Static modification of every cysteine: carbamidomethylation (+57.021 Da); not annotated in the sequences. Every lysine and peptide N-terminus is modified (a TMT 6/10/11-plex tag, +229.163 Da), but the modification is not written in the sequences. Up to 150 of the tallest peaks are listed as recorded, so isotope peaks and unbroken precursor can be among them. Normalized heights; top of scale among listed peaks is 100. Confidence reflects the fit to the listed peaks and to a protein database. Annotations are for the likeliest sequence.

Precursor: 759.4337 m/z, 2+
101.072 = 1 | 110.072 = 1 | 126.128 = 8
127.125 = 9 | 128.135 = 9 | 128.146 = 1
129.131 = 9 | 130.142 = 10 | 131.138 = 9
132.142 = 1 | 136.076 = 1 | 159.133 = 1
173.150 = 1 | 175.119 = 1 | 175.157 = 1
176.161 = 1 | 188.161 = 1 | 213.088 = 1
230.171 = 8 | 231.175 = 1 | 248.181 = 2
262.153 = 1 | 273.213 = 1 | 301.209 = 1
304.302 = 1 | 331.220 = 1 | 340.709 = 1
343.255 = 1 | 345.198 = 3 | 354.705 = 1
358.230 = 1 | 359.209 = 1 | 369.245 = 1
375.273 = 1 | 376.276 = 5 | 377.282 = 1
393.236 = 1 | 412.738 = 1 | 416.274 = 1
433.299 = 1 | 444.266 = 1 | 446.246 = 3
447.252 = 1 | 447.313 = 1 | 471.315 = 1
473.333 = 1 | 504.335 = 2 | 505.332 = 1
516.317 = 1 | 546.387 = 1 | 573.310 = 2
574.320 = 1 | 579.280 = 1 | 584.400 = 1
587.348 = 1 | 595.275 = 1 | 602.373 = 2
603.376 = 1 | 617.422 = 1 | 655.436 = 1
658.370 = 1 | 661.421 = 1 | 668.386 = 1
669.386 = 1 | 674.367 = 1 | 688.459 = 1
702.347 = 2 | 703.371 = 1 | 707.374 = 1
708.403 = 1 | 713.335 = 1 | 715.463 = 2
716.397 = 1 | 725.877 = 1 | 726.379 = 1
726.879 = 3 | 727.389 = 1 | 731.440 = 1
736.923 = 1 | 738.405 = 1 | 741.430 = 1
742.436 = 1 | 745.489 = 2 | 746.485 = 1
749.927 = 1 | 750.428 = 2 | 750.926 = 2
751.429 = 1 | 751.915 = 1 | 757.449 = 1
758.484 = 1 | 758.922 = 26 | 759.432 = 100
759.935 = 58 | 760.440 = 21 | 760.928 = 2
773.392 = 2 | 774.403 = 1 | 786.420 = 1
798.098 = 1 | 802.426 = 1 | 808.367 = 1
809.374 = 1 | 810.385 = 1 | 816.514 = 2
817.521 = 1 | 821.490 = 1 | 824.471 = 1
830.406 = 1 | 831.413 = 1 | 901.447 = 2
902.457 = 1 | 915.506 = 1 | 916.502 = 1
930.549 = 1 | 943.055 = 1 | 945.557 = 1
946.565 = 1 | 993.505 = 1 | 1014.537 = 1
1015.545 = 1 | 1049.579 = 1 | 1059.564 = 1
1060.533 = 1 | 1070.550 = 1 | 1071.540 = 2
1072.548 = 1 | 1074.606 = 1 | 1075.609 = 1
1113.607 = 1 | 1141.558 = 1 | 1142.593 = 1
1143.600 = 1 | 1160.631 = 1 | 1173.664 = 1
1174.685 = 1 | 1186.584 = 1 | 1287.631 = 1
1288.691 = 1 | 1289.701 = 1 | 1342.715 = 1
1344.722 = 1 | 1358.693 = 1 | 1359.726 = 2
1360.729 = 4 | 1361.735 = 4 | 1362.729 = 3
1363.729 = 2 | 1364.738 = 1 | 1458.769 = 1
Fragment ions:
101.072  Q immonium
126.128  reporter ion
127.125  reporter ion
128.135  reporter ion
129.131  reporter ion
130.142  reporter ion
131.138  reporter ion
132.142  reporter ion isotope
230.171  tag ion
231.175  tag ion isotope
345.198  b1
376.276  y1
377.282  y1 isotope
416.274  a2
444.266  b2
504.335  y2
573.310  b3
587.348  y9 2+
617.422  y3
688.459  y4
702.347  b4
745.489  y5
746.485  y5 isotope
750.428  p-H2O 2+
750.926  p-NH3 2+
751.429  p-NH3 2+ isotope
759.432  p 2+
759.935  p 2+ isotope
760.440  p 2+ 2nd isotope
773.392  b5
816.514  y6
817.521  y6 isotope
830.406  b6
831.413  b6 isotope
901.447  b7
902.457  b7 isotope
945.557  y7
946.565  y7 isotope
1014.537  b8
1015.545  b8 isotope
1074.606  y8
1075.609  y8 isotope
1142.593  b9
1143.600  b9 isotope
1173.664  y9
Suggested sequence: DVEEAGALQK
How sure: 99%
Chemical formula: C60[13C]8H114N14[15N]2O22; Calculated monoisotopic mass: 1516.8503 Da; Matched intensity: 72%; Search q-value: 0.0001; Protein match: Rab proteins geranylgeranyltransferase component A 1 (Chm, P37727); Measured neutral mass: 1516.853 Da

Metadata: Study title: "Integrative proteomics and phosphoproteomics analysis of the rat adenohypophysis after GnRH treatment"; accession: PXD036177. The sample comes from Rattus norvegicus. Experimental condition: material: adenohypophysis; multiplexed conditions: negative control and GnRH (gonadorelin) treated. Proteins were cut into peptides with trypsin. Data were collected with HCD fragmentation on Q Exactive HF.